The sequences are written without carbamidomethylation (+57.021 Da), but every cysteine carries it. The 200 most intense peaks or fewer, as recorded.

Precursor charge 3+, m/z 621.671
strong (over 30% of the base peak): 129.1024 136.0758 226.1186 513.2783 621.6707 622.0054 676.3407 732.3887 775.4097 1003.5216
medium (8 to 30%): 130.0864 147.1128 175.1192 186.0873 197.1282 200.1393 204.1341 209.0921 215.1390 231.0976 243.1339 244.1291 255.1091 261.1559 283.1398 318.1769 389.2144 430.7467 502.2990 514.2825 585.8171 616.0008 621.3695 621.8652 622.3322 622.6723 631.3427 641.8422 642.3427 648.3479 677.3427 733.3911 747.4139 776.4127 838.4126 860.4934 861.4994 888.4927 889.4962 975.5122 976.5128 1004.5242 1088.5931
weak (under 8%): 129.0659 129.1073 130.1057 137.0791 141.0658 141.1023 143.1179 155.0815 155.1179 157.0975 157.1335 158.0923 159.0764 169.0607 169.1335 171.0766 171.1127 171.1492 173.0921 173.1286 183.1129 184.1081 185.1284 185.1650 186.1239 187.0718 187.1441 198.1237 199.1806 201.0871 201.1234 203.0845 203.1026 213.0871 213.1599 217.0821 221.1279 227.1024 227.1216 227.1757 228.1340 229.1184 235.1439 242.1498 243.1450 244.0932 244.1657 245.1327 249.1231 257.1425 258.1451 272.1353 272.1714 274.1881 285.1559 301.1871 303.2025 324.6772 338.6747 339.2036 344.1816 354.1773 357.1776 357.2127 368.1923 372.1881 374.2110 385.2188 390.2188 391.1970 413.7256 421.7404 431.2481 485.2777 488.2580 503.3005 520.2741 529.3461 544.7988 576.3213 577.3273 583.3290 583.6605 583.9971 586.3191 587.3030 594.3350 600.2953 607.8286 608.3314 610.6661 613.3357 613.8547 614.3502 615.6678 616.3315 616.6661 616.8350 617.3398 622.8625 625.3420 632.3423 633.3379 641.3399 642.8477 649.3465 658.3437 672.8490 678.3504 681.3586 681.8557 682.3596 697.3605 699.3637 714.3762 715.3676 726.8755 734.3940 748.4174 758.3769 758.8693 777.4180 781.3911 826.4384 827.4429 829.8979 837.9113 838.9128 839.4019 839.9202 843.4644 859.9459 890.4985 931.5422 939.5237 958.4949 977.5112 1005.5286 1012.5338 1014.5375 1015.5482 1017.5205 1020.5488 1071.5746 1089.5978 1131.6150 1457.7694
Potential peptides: {"DRLQYVIDKTEIAGNK": "very strong"}
Elemental formula: C81H135N23O27; Cleavages seen: 15 of 15; Order taken from the database: none
What each peak is: 129.0659 (internal AG) | 129.1024 (y_1-H2O) | 130.0864 (y_1-NH3) | 130.1057 (y_1-H2O iso1) | 136.0758 (immonium Y) | 137.0791 (immonium Y iso1) | 147.1128 (y_1) | 157.1335 (internal IA-CO) | 184.1081 (b_3-H2O(2+)) | 185.1284 (internal IA) | 185.1650 (internal VI-CO) | 201.1234 (internal ID-CO) | 203.1026 (internal TE-CO) | 213.0871 (internal TE-H2O) | 213.1599 (internal VI) | 215.1390 (internal EI-CO) | 229.1184 (internal ID) | 231.0976 (internal TE) | 242.1498 (internal LQ) | 243.1339 (internal EI) | 243.1450 (y_2-H2O) | 244.1291 (y_2-NH3) | 245.1327 (y_2-NH3 iso1) | 255.1091 (b_2-NH3) | 257.1425 (b_4(2+)) | 261.1559 (y_2) | 272.1353 (b_2) | 318.1769 (y_3) | 338.6747 (b_5(2+)) | 344.1816 (internal TEI) | 357.2127 (internal IDK) | 368.1923 (b_3-NH3) | 372.1881 (y_4-NH3) | 385.2188 (b_3) | 389.2144 (y_4) | 390.2188 (y_4 iso1) | 391.1970 (internal QYV) | 421.7404 (y_8-H2O(2+)) | 430.7467 (y_8(2+)) | 431.2481 (y_8(2+) iso1) | 488.2580 (y_9(2+)) | 502.2990 (y_5) | 503.3005 (y_5 iso1) | 513.2783 (b_4) | 514.2825 (b_4 iso1) | 544.7988 (y_10(2+)) | 583.3290 (y_15(3+)) | 583.6605 (y_15(3+) iso1) | 583.9971 (y_15(3+) iso2) | 585.8171 (y_11-NH3(2+)) | 586.3191 (y_11-NH3(2+) iso1) | 594.3350 (y_11(2+)) | 607.8286 (b_10-H2O(2+)) | 608.3314 (b_10-H2O(2+) iso1) | 613.3357 (y_6-H2O) | 615.6678 (p-H2O(3+)) | 616.0008 (p-NH3(3+)) | 616.3315 (p-NH3(3+) iso1) | 616.6661 (p-NH3(3+) iso2) | 621.6707 (p(3+)) | 622.0054 (p(3+) iso1) | 631.3427 (y_6) | 632.3423 (y_6 iso1) | 648.3479 (a_5) | 649.3465 (a_5 iso1) | 672.8490 (b_11-NH3(2+)) | 676.3407 (b_5) | 677.3427 (b_5 iso1) | 678.3504 (b_5 iso2) | 681.3586 (b_11(2+)) | 681.8557 (b_11(2+) iso1) | 682.3596 (b_11(2+) iso2) | 714.3762 (y_7-H2O) | 715.3676 (y_7-NH3) | 732.3887 (y_7) | 733.3911 (y_7 iso1) | 734.3940 (y_7 iso2) | 747.4139 (a_6) | 748.4174 (a_6 iso1) | 758.3769 (b_6-NH3) | 775.4097 (b_6) | 776.4127 (b_6 iso1) | 777.4180 (b_6 iso2) | 843.4644 (y_8-NH3) | 860.4934 (a_7) | 861.4994 (a_7 iso1) | 888.4927 (b_7) | 889.4962 (b_7 iso1) | 890.4985 (b_7 iso2) | 975.5122 (y_9) | 976.5128 (y_9 iso1) | 977.5112 (y_9 iso2) | 1003.5216 (b_8) | 1004.5242 (b_8 iso1) | 1005.5286 (b_8 iso2) | 1071.5746 (y_10-NH3) | 1088.5931 (y_10) | 1089.5978 (y_10 iso1) | 1131.6150 (b_9) | 1457.7694 (b_12-NH3)

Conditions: The biological source of the sample is Aliivibrio salmonicida LFI1238. The sample: strain: LFI1238; medium: minimal medium with 1% beta-chitin as sole carbon source; time: mid-exponential phase. Proteins were cut into peptides with trypsin. Fragment spectra were generated by HCD and measured on Q Exactive.